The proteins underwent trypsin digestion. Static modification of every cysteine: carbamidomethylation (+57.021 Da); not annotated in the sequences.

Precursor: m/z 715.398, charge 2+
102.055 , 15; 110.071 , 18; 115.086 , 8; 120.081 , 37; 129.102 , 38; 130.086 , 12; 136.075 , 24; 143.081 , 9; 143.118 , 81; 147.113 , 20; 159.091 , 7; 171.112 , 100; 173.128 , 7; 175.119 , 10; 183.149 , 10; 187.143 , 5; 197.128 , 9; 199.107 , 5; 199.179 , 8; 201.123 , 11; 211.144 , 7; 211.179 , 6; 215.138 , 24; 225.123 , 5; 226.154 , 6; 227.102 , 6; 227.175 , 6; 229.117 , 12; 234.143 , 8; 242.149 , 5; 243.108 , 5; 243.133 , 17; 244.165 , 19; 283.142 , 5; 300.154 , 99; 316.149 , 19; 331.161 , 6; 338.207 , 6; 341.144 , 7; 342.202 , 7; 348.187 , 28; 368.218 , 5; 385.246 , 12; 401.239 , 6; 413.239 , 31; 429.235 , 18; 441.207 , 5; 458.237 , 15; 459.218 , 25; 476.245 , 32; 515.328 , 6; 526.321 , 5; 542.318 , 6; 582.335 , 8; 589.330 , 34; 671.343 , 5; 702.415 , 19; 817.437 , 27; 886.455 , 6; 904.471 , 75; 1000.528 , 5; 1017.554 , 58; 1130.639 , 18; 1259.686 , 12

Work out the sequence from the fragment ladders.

The neutral mass of the precursor (m/z 715.398, 2+) is 1428.781 Da.

The y series is read from the C-terminus and starts from water plus a proton (19.018):
y1 147.113: +128.095 = K
y2 234.143: +87.030 = S
y3 348.187: +114.044 = N
y4 476.245: +128.058 = Q
y5 589.330: +113.085 = L/I
y6 702.415: +113.085 = L/I
y7 817.437: +115.022 = D
y8 904.471: +87.034 = S
y9 1017.554: +113.083 = L/I
y10 1130.639: +113.085 = L/I
y11 1259.686: +129.047 = E
What remains between the final y ion and the whole peptide (MH+)? 170.10 = tentatively A + V, or G + L/I, order unknown

The b series goes from the N-terminus, and its starting value is a proton (1.007):
b2 171.112: +170.105 = tentatively A + V, or G + L/I, order unknown
b3 300.154: +129.042 = E
b4 413.239: +113.085 = L/I
b5 526.321: +113.082 = L/I

What the steps support is <170.105>ELLSDLLQNSK; they leave the rest open. Mass does not tell L from I, so L stands for either.

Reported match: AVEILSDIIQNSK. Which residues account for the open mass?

170.105 Da is AV, whose residues add up to 170.106.
Total: 1428.782 Da calculated, 1428.781 Da from the precursor.

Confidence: 99%
Labelled peaks:
immonium E: 102.055
y1-H2O: 129.102
y1-NH3: 130.086
a2: 143.118
y1: 147.113
b2: 171.112
internal LS-CO: 173.128
internal IL-CO: 199.179
internal LS: 201.123
internal EI-CO: 215.138
internal EI-H2O: 225.123
internal IL: 227.175
internal VE: 229.117
y2: 234.143
internal IQ: 242.149
internal QN: 243.108
internal EI: 243.133
b3: 300.154
internal LSD: 316.149
y3-NH3: 331.161
internal VEI: 342.202
y3: 348.187
a4: 385.246
b4: 413.239
internal ILSD: 429.235
y4-H2O: 458.237
y4-NH3: 459.218
y4: 476.245
b5: 526.321
y5: 589.330
y6: 702.415
y7: 817.437
y8-H2O: 886.455
y8: 904.471
y9-NH3: 1000.528
y9: 1017.554
y10: 1130.639
y11: 1259.686